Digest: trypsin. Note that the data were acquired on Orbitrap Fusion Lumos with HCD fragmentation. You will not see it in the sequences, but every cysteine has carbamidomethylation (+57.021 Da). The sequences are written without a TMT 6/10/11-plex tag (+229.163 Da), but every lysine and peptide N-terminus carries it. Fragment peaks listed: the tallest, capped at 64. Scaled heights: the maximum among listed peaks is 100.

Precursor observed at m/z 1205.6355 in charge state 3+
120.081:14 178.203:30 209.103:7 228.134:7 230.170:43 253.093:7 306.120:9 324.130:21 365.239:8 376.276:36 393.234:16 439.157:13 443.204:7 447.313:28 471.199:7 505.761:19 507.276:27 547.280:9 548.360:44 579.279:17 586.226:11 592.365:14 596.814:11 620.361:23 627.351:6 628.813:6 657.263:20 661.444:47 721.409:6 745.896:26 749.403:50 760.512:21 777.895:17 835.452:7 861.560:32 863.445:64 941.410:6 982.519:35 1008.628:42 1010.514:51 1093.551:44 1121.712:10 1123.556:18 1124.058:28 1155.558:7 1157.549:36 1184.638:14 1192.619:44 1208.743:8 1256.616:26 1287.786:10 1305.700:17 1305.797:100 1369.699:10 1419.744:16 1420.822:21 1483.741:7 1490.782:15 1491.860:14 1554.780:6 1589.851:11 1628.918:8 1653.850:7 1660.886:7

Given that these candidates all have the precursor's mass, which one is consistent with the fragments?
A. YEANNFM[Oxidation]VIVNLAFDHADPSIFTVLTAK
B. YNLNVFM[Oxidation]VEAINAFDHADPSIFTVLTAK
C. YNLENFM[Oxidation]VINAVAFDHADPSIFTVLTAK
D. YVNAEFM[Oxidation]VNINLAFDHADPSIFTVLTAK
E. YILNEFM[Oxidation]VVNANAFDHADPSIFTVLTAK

Candidate C: YNLENFM[Oxidation]VINAVAFDHADPSIFTVLTAK.

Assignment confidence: very high
Identified fragments:
1305.797  y(10)
863.445  b(5)
1010.514  b(6)
749.403  b(4)
661.444  y(4)
1192.619  b(8)-64
1093.551  b(7)-64
548.360  y(3)
230.170  cleaved tag
1008.628  y(7)
1157.549  b(7)
376.276  y(1)
982.519  a(6)
861.560  y(6)
447.313  y(2)
507.276  b(2)
1256.616  b(8)
620.361  b(3)
324.130  int. DHA
1420.822  y(11)
760.512  y(5)
1305.700  b(9)-64
1419.744  b(10)-64
393.234  b(1)
1490.782  b(11)-64
120.081  immonium F
592.365  a(3)
1491.860  y(12)
439.157  int. DHAD
1589.851  b(12)-64
1287.786  y(10)-18
1121.712  y(8)
1369.699  b(9)
1208.743  y(9)
365.239  a(1)
1628.918  y(13)
471.199  int. AFDH
1660.886  b(13)-64
1155.558  b(18)(2+)
835.452  a(5)
228.134  int. NL
209.103  int. HA
253.093  int. DH
1653.850  b(12)
1483.741  b(10)
1554.780  b(11)
721.409  a(4)